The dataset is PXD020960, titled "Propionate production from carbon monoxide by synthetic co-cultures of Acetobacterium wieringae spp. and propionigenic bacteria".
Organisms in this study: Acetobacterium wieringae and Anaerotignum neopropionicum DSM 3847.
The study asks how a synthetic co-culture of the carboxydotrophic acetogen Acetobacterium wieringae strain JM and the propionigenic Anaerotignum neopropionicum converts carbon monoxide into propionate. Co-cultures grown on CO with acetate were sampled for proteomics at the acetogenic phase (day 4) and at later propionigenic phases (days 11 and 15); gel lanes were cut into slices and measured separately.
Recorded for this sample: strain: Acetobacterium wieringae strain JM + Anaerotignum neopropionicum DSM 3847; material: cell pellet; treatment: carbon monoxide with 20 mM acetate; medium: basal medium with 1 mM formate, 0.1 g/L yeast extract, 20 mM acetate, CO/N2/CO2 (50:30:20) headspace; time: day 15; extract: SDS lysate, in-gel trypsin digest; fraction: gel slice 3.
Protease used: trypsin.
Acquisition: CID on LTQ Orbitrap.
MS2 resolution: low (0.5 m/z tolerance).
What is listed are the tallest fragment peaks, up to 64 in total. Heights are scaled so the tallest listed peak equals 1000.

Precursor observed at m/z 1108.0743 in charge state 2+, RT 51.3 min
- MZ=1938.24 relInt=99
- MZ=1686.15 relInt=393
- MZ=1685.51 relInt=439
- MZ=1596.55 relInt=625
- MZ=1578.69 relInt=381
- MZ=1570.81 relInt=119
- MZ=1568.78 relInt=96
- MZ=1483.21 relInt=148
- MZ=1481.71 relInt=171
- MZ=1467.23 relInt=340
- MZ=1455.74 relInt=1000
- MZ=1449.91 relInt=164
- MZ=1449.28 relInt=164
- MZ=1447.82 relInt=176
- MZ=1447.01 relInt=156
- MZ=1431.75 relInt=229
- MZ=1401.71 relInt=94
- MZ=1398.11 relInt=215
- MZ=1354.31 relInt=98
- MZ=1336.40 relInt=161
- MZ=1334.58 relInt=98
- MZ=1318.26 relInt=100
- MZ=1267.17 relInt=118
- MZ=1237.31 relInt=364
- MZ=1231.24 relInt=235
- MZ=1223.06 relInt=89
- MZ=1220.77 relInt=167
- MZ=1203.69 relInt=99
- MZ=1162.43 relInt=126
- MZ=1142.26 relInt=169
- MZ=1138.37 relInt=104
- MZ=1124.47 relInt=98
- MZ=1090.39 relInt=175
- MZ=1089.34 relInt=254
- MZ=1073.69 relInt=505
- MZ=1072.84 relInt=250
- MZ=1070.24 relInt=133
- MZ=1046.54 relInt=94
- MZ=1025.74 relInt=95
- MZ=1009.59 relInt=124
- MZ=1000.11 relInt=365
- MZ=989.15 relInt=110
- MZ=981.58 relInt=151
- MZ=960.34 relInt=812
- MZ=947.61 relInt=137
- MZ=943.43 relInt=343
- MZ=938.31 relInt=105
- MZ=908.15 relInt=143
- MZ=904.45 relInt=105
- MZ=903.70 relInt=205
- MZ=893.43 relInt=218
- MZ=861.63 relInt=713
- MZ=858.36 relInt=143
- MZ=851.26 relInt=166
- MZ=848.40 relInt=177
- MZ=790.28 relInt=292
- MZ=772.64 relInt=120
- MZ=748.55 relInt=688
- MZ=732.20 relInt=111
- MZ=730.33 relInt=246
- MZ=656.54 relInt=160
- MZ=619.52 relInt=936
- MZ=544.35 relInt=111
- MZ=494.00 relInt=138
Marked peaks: 619.52 is y5+ | 748.55 is y6+ +E | 861.63 is y7+ +L | 960.34 is y8+ +V | 1073.69 is y9+ +L | 1455.74 is y13+ | 1570.81 is y14+ +D | 1686.15 is y15+ +D | 943.43 is y17++ +SL | 1000.11 is y18++ +L | 1124.47 is b11-H2O+ | 1449.91 is b14-H2O+
Proposed sequence: SELSLDDGPEVLVLEPEVFK
Match confidence: 0.99
Calculated mass: 2214.1307 Da | Precursor error: +1.5 ppm | Explained intensity: 40% | Taxon: Acetobacterium wieringae